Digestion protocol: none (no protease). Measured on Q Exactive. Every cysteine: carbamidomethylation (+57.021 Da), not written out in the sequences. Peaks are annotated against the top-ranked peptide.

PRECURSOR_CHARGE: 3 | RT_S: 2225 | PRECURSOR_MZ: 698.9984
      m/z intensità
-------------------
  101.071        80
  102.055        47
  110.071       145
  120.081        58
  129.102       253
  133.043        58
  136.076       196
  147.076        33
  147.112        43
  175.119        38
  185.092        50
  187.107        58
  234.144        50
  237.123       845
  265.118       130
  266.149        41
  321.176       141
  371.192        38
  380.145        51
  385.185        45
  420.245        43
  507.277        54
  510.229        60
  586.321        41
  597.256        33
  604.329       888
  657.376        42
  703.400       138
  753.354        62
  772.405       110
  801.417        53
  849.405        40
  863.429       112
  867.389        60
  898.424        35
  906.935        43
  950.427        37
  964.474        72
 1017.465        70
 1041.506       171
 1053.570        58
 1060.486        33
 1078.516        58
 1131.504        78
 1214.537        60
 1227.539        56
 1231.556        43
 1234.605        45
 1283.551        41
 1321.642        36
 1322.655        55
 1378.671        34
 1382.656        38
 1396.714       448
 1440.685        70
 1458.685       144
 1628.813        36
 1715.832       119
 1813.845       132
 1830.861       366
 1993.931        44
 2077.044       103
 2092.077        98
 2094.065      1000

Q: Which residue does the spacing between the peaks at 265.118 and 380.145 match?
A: Taking the difference yields 115.027, in agreement with aspartate (D), residue mass 115.027.

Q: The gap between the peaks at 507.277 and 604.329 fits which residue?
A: Observed 97.052, residue mass 97.053, matched to proline (P).

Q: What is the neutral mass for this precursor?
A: Applying (m/z − 1.00728) × 3 yields 2093.973 Da.

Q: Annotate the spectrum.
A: 147.112 y1+ +K, 234.144 y2+ +S, 321.176 y3+ +S, 420.245 y4+ +V, 507.277 y5+ +S, 604.329 y6+ +P, 703.400 y7+ +V, 863.429 y8+ +C, 964.474 y9+ +T, 1078.516 y10+ +N, 1234.605 y12+ +GV, 1321.642 y13+ +S, 1458.685 y14+ +H, 1628.813 y16+ +GI, 1715.832 y17+ +S, 1830.861 y18+ +D, 1993.931 y19+ +Y, 265.118 b2+ +TY, 380.145 b3+ +D, 1017.465 b10+, 1131.504 b11+ +N, 129.102 y1-H2O+, 586.321 y6-H2O+, 1440.685 y14-H2O+, 1813.845 y18-NH3+, 906.935 y18-H2O++, 1214.537 b12-H2O+, 237.123 a2+, 185.092 int(PS), 187.107 int(SV), 371.192 int(PSVS), 110.071 H immonium, 133.043 C(cam) immonium, 136.076 Y immonium, 1322.655 y13+ iso1

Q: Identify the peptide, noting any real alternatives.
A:
  TYDSGIHSGVNTCVPSVSSK - 0.99

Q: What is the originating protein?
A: Junction plakoglobin (Jup, Q02257), residues 21 to 40.